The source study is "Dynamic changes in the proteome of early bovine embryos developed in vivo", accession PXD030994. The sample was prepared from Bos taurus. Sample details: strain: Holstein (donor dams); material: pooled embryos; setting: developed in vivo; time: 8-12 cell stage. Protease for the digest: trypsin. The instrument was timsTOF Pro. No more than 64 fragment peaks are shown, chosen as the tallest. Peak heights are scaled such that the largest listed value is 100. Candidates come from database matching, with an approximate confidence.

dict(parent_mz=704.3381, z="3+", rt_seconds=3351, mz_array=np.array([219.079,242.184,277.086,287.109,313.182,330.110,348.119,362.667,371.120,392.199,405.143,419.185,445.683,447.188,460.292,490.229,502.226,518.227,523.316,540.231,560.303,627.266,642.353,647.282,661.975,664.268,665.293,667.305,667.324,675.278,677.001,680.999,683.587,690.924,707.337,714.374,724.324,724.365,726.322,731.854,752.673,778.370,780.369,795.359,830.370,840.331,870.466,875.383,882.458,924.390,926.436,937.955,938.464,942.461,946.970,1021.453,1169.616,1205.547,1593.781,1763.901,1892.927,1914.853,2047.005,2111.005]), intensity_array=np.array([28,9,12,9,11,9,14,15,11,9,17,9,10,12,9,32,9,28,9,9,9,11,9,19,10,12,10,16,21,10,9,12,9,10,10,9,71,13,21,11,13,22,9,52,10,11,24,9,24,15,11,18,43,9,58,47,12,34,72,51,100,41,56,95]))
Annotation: y6 = 627.266, y7 = 724.324, y7++ = 362.667, y8 = 795.359, y9 = 924.390, y10 = 1021.453, y12 = 1205.547, y13++ = 667.324, y15 = 1593.781, y17 = 1763.901, y17++ = 882.458, y18 = 1892.927, y18++ = 946.970, b2 = 219.079, b3 = 348.119, b4 = 405.143, b5 = 518.227, b6 = 665.293, b7 = 778.370, y10-H2O++ = 502.226, y18-H2O++ = 937.955, y18-NH3++ = 938.464, b3-H2O = 330.110, b6-H2O = 647.282, b11-H2O = 1169.616, a5 = 490.229, prec = 2111.005, IK internal = 242.184, M[+15.9949]E internal = 277.086, M[+15.9949]EGI internal = 447.188
Peptide: AM[+15.9949]EGIFIKPSPEAPGGHDEL (confidence 0.99)
Modified residues: oxidation on M2; Elemental formula: C93H143N23O31S; Share of listed intensity explained: 68%; Cleavages seen: 12 of 19; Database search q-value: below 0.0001; From protein: Stromal cell-derived factor 2-like protein 1 (SDF2L1, Q3T083); Protein positions: 202-221; Order taken from the database: A1-M2, P9-S10, G15-L20